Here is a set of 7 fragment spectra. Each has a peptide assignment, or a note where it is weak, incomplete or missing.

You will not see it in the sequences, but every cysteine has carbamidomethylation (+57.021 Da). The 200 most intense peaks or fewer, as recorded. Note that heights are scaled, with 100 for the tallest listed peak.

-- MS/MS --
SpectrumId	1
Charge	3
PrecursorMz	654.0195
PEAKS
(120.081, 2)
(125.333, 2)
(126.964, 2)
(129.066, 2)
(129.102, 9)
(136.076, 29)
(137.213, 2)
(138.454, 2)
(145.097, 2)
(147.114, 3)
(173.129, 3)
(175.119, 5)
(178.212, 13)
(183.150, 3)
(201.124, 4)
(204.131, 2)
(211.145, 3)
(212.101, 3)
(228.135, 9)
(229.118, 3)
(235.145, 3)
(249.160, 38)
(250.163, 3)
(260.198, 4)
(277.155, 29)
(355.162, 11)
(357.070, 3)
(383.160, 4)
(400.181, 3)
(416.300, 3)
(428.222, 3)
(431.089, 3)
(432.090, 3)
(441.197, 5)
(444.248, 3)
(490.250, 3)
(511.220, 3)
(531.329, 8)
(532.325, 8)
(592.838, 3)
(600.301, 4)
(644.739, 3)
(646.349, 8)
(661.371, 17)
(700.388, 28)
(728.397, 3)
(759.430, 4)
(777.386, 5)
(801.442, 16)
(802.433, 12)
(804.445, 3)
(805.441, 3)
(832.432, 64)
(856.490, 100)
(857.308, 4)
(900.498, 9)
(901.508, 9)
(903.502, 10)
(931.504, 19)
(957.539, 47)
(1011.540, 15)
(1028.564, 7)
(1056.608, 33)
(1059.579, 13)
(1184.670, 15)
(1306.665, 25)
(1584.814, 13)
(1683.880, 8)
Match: RLYVENGVQVTPIDDLK selected as M+1
Reliability: 90%
Bonds covered: 12 of 16; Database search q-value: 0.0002; Source protein: polyribonucleotide nucleotidyltransferase (LOC113504870, A0A7E5WSM3); Species: Trichoplusia ni; Neutral mass: 1959.037 Da (M+1 peak)
Peaks accounted for: y1 (147.114) | y2 (260.198) | y4 (490.250) | y6 (700.388) | y7 (801.442) | y8 (900.498) | y9 (1028.564) | y11 (1184.670) | y11²⁺ (592.838) | b4 (532.325) | b5 (661.371) | b7 (832.432) | b8 (931.504) | b9 (1059.579) | b14 (1584.814) | y1-H2O (129.102) | y9-NH3 (1011.540) | a7 (804.445) | int. VENG (400.181) | int. PIDD (441.197) | Y immonium (136.076) | y8+i (901.508)

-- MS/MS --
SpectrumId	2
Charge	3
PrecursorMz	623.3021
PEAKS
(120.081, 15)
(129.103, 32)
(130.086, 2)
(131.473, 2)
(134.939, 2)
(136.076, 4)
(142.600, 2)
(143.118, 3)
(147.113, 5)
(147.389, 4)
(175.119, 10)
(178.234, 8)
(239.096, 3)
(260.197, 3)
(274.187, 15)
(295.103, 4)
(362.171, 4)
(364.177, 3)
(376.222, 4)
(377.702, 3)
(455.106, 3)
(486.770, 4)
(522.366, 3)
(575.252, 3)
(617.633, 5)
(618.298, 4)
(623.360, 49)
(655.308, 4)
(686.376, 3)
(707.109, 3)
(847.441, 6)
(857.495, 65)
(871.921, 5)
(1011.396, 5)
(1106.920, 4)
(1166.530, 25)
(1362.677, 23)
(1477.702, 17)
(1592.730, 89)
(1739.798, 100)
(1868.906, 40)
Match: KFDDFQN[Deamidated]DLRANEVR
Reliability: 80%
Not ruled out: KFDDFQ[Deamidated]NDLRANEVR [15%]
The doubt is over which residue is modified.
Neutral mass: 1866.884 Da
Peaks accounted for (best match): y1 (175.119) | y2 (274.187) | y7 (857.495) | y8²⁺ (486.770) | y11 (1362.677) | y12 (1477.702) | y13 (1592.730) | y14 (1739.798) | parent-NH3³⁺ (617.633) | F immonium (120.081)

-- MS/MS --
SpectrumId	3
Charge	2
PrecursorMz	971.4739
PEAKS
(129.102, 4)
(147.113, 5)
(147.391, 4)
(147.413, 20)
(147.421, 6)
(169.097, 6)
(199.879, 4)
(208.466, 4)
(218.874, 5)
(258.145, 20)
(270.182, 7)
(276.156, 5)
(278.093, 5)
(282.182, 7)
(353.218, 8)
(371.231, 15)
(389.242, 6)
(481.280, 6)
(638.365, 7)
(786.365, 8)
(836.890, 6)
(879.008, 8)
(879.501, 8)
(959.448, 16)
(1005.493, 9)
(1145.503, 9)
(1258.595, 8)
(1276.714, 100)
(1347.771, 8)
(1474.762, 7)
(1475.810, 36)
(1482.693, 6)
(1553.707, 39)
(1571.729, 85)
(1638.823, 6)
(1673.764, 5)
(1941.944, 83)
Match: LGVTPSEIADGYEQALEK + a sodium ion in place of a proton (+21.982 Da) (site open)
Reliability: 90%
Source protein: T-complex protein 1 subunit theta (LOC113498305, A0A7E5W0E1); Species: Trichoplusia ni; Neutral mass: 1940.933 Da
Peaks accounted for: y1 (147.113) | y2 (276.156) | y3 (389.242) | y8 (959.448) | y10 (1145.503) | y11 (1258.595) | y14 (1571.729) | y14²⁺ (786.365) | y15²⁺ (836.890) | b3 (270.182) | b4 (371.231) | b14 (1482.693) | b15 (1553.707) | y1-H2O (129.102) | y2-H2O (258.145) | b4-H2O (353.218) | parent (1941.944)

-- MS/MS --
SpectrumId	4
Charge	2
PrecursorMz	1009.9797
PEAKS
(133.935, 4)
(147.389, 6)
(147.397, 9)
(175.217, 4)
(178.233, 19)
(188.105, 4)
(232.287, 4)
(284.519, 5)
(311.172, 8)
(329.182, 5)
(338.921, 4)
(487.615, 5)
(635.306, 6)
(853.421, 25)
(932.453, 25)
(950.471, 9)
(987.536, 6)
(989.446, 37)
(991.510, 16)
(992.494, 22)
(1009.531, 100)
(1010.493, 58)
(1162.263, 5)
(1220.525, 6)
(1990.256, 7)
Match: NTILENLCAPEQAGEGSSK selected as M+1
Reliability: 60%
Not ruled out: none of these [40%]
Neutral mass: 2017.945 Da (M+1 peak)
Peaks accounted for: y7 (635.306) | y10 (989.446) | y12 (1220.525) | b3 (329.182) | b3-H2O (311.172) | a2 (188.105)

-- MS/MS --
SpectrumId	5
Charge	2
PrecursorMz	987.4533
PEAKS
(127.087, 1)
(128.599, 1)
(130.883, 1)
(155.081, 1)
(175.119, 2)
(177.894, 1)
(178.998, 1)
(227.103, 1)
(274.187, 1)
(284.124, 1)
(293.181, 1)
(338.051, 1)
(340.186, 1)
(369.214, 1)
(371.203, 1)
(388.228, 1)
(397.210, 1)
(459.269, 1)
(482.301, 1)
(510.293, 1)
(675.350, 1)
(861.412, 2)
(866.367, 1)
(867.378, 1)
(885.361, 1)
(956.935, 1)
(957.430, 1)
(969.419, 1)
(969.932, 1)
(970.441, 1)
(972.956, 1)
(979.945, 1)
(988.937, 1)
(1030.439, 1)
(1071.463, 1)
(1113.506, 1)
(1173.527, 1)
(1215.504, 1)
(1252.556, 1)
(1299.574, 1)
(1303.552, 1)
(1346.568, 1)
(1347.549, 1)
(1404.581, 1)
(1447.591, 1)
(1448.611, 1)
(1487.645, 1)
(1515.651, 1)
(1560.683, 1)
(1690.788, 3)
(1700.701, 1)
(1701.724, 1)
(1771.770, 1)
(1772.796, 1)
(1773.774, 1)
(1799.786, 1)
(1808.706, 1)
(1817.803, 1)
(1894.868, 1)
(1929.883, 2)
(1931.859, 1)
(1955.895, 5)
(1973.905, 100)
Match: unassigned
Neutral mass: 1972.892 Da

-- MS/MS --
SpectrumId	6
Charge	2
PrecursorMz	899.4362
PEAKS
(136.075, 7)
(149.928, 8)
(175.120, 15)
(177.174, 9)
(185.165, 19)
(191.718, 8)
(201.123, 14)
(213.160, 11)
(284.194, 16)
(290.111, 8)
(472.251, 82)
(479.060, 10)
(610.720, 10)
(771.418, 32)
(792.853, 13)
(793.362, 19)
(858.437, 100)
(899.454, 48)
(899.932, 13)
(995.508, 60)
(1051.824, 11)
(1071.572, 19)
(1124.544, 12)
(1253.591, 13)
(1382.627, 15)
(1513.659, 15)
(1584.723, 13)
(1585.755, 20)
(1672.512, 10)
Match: IVAMEEEHSWIPAER selected as M+1
Reliability: 99%
Bonds covered: 10 of 14; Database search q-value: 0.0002; Source protein: Structural maintenance of chromosomes protein (LOC113492451, A0A7E5VBM4); Species: Trichoplusia ni; Neutral mass: 1796.858 Da (M+1 peak)
Peaks accounted for: y1 (175.120) | y4 (472.251) | y6 (771.418) | y7 (858.437) | y8 (995.508) | y9 (1124.544) | y10 (1253.591) | y11 (1382.627) | y12 (1513.659) | y13 (1584.723) | y13²⁺ (792.853) | b2 (213.160) | b3 (284.194) | a2 (185.165) | y13²⁺+i (793.362)

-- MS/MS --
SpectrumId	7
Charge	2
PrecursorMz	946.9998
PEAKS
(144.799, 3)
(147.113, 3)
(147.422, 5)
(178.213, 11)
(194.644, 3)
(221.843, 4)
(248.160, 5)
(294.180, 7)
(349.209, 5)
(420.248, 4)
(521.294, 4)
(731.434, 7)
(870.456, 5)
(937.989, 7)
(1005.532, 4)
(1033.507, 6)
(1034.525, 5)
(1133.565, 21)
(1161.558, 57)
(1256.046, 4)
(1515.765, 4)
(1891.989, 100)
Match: RNAEQTLGYQPLTATTK selected as M+1
Reliability: 99%
Bonds covered: 8 of 16; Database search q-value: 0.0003; Neutral mass: 1891.985 Da (M+1 peak)
Peaks accounted for: y1 (147.113) | y2 (248.160) | y3 (349.209) | y4 (420.248) | y5 (521.294) | y7 (731.434) | b8 (870.456) | b9 (1033.507) | b10 (1161.558) | y9-NH3 (1005.532) | parent-NH3²⁺ (937.989) | parent (1891.989)

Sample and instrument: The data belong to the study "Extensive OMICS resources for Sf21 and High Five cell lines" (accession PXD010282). The study's record names Spodoptera frugiperda and Trichoplusia ni. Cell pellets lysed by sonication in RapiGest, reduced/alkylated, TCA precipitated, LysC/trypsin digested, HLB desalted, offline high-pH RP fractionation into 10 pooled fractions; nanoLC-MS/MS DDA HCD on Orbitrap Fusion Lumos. Proteolytic enzyme: trypsin. The peak lists were processed by MaxQuant, which moves fragments of known charge to their 1+ m/z.